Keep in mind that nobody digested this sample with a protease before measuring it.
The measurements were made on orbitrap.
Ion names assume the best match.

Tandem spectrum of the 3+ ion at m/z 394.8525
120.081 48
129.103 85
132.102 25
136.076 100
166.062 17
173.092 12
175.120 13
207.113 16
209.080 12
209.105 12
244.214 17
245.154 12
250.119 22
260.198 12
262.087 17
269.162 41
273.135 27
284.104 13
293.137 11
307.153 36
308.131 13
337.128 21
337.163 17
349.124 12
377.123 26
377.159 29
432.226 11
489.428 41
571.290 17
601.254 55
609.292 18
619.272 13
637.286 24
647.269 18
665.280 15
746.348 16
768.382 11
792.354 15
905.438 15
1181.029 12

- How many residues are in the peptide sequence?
  Its length is 9 residues.

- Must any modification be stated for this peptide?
  Modifications to report: none.

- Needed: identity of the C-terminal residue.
  Leucine or isoleucine, written L/I.

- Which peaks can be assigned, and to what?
  y1 +L 132.102 | y2 +H 269.162 | y3 +Y 432.226 | y6 +AQH 768.382 | y7 +H 905.438 | a2 250.119 | HAQ internal 337.163 | immonium Y 136.076

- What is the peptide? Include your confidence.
  * NYHAQHYHL [firm, 99%]